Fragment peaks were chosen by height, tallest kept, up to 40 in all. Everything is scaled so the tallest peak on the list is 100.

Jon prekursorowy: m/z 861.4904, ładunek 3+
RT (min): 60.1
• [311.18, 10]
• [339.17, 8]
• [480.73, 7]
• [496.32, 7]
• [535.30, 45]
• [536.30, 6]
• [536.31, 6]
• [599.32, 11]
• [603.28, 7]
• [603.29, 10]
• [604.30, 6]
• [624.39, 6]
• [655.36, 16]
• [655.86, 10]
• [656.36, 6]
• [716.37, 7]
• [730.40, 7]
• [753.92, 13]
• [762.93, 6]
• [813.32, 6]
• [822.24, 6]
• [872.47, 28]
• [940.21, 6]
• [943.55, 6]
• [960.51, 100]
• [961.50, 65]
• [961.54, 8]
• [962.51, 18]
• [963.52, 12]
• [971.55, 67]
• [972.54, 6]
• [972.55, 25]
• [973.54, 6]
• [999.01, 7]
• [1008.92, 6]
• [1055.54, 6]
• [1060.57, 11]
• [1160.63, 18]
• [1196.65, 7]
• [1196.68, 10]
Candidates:
- LLGVLSM(ox)AAVPAGLITVPFIENVNK 0.90
Calculated monoisotopic mass: 2581.4553 Da
Matched intensity: 69%
Cleavages seen: 12 of 24
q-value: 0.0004
From protein: Cytochrome b6-f complex subunit 4, chloroplastic (petD, Q84TU6)
Residues: 108-132
Observed mass: 2581.449 Da
Order not shown by the fragments: L1-L5, S6-M7, A12-G13, P18-F19, E21-K25
Labelled peaks:
• [311.18, 10] [unknown]
• [339.17, 8] [unknown]
• [480.73, 7] [y8^2]
• [496.32, 7] [b5]
• [535.30, 45] [b11^2]
• [536.30, 6] [unknown]
• [536.31, 6] [unknown]
• [599.32, 11] [b13^2]
• [603.28, 7] [unknown]
• [603.29, 10] [y5]
• [604.30, 6] [unknown]
• [624.39, 6] [unknown]
• [655.36, 16] [b14^2]
• [655.86, 10] [unknown]
• [656.36, 6] [unknown]
• [716.37, 7] [y6]
• [730.40, 7] [b7]
• [753.92, 13] [b16-H2O^2 or b16-NH3^2]
• [762.93, 6] [b16^2]
• [813.32, 6] [unknown]
• [822.24, 6] [unknown]
• [872.47, 28] [b9]
• [940.21, 6] [unknown]
• [943.55, 6] [unknown]
• [960.51, 100] [y8]
• [961.50, 65] [y8 13C]
• [961.54, 8] [unknown]
• [962.51, 18] [unknown]
• [963.52, 12] [unknown]
• [971.55, 67] [b10]
• [972.54, 6] [b10 13C]
• [972.55, 25] [unknown]
• [973.54, 6] [unknown]
• [999.01, 7] [unknown]
• [1008.92, 6] [unknown]
• [1055.54, 6] [unknown]
• [1060.57, 11] [unknown]
• [1160.63, 18] [y10]
• [1196.65, 7] [unknown]
• [1196.68, 10] [b13]

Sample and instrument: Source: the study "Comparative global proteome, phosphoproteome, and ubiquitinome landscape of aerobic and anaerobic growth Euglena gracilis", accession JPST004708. Derived from Euglena gracilis. Recorded for this sample: strain: NIES-48; material: cells; treatment: aerobic; medium: nitrogen-free modified Cramer-Myers medium pH 3.5; extract: K-epsilon-GG ubiquitin remnant peptide enrichment; method: timsTOF HT, 60 min gradient, DDA. enzyme=trypsin. Low-resolution MS/MS; allow 0.5 m/z on fragment masses.